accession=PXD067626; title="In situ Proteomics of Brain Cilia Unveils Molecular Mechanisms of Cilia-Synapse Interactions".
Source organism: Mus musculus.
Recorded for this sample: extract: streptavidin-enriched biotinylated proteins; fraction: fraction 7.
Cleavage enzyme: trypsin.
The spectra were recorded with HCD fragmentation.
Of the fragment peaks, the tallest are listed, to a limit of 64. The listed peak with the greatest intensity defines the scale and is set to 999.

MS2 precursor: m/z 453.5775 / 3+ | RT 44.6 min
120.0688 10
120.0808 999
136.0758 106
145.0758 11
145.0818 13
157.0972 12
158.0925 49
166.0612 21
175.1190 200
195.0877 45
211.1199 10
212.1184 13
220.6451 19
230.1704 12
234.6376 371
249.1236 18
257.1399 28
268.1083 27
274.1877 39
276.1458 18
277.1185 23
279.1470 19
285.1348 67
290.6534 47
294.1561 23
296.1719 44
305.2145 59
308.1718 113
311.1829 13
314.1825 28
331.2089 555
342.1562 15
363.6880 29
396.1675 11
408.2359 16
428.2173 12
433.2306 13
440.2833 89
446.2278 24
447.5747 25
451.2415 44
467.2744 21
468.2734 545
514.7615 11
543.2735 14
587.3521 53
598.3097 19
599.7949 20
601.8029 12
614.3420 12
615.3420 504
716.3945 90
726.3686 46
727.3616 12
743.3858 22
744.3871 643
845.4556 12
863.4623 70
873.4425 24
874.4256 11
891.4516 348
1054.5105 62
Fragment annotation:
y1 175.1190
y2 274.1877
y3 331.2089
y4 2+ 234.6376
y5 2+ 308.1718
y7 2+ 446.2278
b1 468.2734
b2 615.3420
b3 744.3871
b4 891.4516
b5 2+ 514.7615
b6 2+ 543.2735
y1-NH3 158.0925
y3-NH3 314.1825
y4-NH3 451.2415
y5-NH3 598.3097
y6-H2O 2+ 363.6880
y7-NH3 874.4256
b4-H2O 873.4425
a1 440.2833
a2 587.3521
a3 716.3945
a4 863.4623
p-H2O 3+ 447.5747
int. GV 157.0972
int. HG 195.0877
int. FE-CO 249.1236
int. FH-CO 257.1399
int. FE 277.1185
int. FH 285.1348
int. HGV 294.1561
int. FHG 342.1562
imm F 120.0808
imm Y 136.0758
tag ion 305.2145
ID: [+304.2071]-YFEFHGVR
Conf.: 99%
Alternative assignments: none
Modified residues: a TMTpro tag on the N-terminus
Formula: C59[13C]7H92N14[15N]2O15
Monoisotopic mass: 1357.7104 Da
Backbone bonds with an ion: 7 of 7
Species: Mus musculus
Measured neutral mass: 1357.711 Da